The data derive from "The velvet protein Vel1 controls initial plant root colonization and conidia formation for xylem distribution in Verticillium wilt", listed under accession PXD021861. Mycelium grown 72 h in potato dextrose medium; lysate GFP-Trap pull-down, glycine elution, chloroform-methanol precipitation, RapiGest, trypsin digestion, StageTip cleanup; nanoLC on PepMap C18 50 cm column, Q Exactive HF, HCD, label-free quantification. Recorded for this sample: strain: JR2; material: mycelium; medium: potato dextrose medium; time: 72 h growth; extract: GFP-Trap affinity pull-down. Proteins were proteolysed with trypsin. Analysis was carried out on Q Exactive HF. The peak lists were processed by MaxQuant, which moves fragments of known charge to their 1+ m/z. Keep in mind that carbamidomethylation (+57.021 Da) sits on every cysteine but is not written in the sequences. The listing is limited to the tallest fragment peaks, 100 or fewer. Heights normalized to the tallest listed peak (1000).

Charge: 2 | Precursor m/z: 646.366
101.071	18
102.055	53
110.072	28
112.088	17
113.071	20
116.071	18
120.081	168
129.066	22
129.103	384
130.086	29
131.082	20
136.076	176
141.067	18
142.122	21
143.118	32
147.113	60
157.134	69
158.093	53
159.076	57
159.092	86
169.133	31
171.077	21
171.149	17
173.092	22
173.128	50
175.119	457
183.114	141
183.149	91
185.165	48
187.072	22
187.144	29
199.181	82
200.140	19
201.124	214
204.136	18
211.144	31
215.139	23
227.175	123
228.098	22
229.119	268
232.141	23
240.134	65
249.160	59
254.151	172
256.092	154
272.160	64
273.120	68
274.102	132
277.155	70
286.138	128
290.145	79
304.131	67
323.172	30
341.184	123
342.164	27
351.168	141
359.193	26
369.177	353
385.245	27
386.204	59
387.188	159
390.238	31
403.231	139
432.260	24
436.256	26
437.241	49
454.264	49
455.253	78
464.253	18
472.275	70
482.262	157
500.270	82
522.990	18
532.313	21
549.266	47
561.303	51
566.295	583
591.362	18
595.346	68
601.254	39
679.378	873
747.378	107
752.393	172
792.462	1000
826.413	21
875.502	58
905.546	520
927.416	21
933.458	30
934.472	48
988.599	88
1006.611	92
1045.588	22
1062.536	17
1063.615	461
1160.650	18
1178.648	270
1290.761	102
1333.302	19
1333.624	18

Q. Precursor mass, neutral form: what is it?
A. 1290.717 Da = 2 × (m/z − 1.00728).

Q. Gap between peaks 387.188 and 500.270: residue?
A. With a residue mass of 113.084, leucine or isoleucine (L/I) matches the gap of 113.082.

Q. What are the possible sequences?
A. LDGTLLLYIDR
Certainty: 99%

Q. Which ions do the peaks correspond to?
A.
imm R-NH3	112.088
int GT-CO	131.082
imm Y	136.076
int GT-H2O	141.067
y1-NH3	158.093
int GT	159.076
y1	175.119
int TL-CO	187.144
int LL-CO	199.181
a2	201.124
int TL	215.139
int LL	227.175
b2	229.119
int LY-CO	249.160
int GTL-H2O	254.151
int DGT-H2O	256.092
int GTL	272.160
y2-NH3	273.120
int DGT	274.102
int LY	277.155
b3	286.138
y2	290.145
a4	359.193
b4-H2O	369.177
int GTLL	385.245
y3-NH3	386.204
b4	387.188
int LLY	390.238
y3	403.231
a5	472.275
b5-H2O	482.262
b5	500.270
y9++	532.313
y4-NH3	549.266
y4	566.295
b6-H2O	595.346
y5	679.378
y6	792.462
y7	905.546
y9	1063.615
y10	1178.648

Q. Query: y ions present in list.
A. y1, y2, y3, y4, y5, y6, y7, y9 and y10.

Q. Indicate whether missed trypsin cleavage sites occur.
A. Count: 0.

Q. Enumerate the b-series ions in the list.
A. b2, b3, b4 and b5.